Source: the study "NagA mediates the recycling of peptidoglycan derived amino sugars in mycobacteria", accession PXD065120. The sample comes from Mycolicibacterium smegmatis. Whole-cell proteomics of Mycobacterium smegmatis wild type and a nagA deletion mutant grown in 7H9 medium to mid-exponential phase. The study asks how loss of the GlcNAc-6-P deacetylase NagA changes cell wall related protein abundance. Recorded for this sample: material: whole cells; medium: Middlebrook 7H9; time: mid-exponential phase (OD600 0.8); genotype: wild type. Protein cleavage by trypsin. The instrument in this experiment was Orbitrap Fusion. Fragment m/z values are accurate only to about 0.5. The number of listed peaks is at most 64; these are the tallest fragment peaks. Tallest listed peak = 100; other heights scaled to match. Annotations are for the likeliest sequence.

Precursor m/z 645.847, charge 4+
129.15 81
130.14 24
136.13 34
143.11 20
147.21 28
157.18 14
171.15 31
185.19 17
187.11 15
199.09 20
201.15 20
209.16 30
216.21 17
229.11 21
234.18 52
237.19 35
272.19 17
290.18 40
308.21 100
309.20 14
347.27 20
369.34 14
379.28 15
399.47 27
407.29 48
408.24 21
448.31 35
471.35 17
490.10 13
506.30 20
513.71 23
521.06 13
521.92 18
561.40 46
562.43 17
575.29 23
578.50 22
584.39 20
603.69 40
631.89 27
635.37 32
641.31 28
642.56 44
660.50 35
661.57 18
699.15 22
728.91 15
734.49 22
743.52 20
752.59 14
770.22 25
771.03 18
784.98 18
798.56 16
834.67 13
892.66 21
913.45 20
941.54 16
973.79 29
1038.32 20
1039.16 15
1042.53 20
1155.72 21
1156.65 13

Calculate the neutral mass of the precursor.
It is 2579.359 Da, since (m/z − 1.00728) × 4 gives that value.

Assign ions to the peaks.
* 147.21 = y1 +K
* 234.18 = y2 +S
* 347.27 = y3 +L
* 448.31 = y4 +T
* 561.40 = y5 +I
* 660.50 = y6 +V
* 399.47 = y7^2 +H
* 941.54 = y9 +SG
* 471.35 = y9^2
* 521.06 = y10^2 +V
* 1155.72 = y11 +D
* 578.50 = y11^2
* 642.56 = y12^2 +K
* 699.15 = y13^2 +L
* 734.49 = y14^2 +A
* 770.22 = y15^2 +A
* 834.67 = y16^2 +E
* 973.79 = y18^2 +YD
* 1038.32 = y19^2 +E
* 171.15 = b2 +GI
* 308.21 = b3 +H
* 407.29 = b4 +V
* 506.30 = b5 +V
* 635.37 = b6 +E
* 913.45 = b8 +YD
* 1042.53 = b9 +E
* 521.92 = b9^2
* 892.66 = b17^2
* 129.15 = y1-H2O
* 216.21 = y2-H2O
* 290.18 = b3-H2O
* 143.11 = a2
* 379.28 = a4
* 136.13 = immonium Y
* 562.43 = y5 iso1
* 661.57 = y6 iso1
* 1156.65 = y11 iso1

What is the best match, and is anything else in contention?
GIHVVEYDEAALKDVSGHVITLSK
How sure: 0.99

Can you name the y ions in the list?
y1, y2, y3, y4, y5, y6, y7, y9, y10, y11, y12, y13, y14, y15, y16, y18 and y19.